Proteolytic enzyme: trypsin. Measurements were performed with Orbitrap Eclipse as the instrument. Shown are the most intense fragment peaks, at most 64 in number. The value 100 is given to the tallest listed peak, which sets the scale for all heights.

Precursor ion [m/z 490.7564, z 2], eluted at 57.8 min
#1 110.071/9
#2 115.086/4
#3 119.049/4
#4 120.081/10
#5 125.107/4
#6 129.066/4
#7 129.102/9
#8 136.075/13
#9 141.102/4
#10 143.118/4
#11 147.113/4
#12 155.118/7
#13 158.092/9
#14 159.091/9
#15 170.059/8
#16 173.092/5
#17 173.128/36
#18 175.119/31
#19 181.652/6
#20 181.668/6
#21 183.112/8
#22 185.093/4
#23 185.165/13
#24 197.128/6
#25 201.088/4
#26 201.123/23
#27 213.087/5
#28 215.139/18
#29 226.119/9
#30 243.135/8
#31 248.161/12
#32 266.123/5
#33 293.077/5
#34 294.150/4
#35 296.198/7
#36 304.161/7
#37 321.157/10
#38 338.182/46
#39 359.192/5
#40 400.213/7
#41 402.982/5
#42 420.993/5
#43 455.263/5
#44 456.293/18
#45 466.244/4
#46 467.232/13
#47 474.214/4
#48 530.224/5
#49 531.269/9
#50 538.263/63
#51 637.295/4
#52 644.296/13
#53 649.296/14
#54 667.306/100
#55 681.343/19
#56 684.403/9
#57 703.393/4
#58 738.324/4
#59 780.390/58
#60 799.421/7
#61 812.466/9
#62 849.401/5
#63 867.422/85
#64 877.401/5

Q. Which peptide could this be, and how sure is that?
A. LSIEAEYR [very high, 99%]

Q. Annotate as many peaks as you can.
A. 175.12 -> y1, 338.18 -> y2, 538.26 -> y4, 667.31 -> y5, 780.39 -> y6, 867.42 -> y7, 201.12 -> b2, 158.09 -> y1-NH3, 321.16 -> y2-NH3, 649.30 -> y5-H2O, 183.11 -> b2-H2O, 296.20 -> b3-H2O, 173.13 -> a2, 173.09 -> int(EA-CO), 201.09 -> int(EA), 215.14 -> int(IE-CO), 243.14 -> int(IE), 136.08 -> imm(Y)

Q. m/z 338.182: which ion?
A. The peak at m/z 338.182 comes from y2, that is, the last 2 residues (YR), charge 1+.

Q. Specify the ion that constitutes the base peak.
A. At m/z 667.306 the ion is y5, which denotes the last 5 residues (EAEYR), charge 1+.

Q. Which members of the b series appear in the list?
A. b2.